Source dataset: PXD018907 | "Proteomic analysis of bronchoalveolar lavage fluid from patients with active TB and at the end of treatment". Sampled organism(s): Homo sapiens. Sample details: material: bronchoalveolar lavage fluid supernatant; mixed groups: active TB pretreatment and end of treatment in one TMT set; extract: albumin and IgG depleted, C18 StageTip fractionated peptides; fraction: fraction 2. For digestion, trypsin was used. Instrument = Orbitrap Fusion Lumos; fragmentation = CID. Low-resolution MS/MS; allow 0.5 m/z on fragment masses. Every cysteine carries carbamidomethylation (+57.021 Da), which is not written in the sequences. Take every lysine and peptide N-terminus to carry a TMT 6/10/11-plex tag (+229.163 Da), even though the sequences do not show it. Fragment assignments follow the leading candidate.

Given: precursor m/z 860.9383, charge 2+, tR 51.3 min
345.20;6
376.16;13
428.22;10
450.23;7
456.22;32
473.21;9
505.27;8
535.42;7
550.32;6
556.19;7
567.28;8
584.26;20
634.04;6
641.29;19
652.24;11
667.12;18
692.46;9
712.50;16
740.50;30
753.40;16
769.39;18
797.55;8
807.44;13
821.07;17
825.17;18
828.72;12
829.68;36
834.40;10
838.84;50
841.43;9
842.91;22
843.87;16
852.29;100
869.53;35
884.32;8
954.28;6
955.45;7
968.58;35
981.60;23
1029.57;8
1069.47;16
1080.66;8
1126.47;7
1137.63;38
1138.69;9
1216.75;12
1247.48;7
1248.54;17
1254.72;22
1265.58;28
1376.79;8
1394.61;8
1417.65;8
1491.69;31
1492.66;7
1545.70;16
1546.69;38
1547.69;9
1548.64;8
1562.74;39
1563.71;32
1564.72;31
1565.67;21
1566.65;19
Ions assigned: 652.24 = y5; 753.40 = y6 +T; 981.60 = y8 +EV; 1080.66 = y9 +V; 1137.63 = y10 +G; 1265.58 = y11 +Q; 1394.61 = y12 +E; 456.22 = b2 +PE; 584.26 = b3 +Q; 641.29 = b4 +G; 740.50 = b5 +V; 869.53 = b6 +E; 968.58 = b7 +V; 1069.47 = b8 +T; 1126.47 = b9 +G; 1254.72 = b10 +Q; 1417.65 = b11 +Y; 1546.69 = b12 +E; 450.23 = y3-NH3; 834.40 = y7-H2O; 1247.48 = y11-H2O; 1248.54 = y11-NH3; 567.28 = b3-NH3; 428.22 = a2; 556.19 = a3; 712.50 = a5; 841.43 = a6; 1138.69 = y10 13C; 1547.69 = b12 13C
ID: PEQGVEVTGQYER, 0.99
Mods: only the fixed ones
Chemical formula: C71[13C]4H118N19[15N]O26
Precursor mass error: -0.6 ppm
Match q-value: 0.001
From protein: Inter-alpha-trypsin inhibitor heavy chain H4 (ITIH4, Q14624)
Residues: 763-775
Species: Homo sapiens
Measured neutral mass: 1719.862 Da
Residues whose order the peaks leave open: none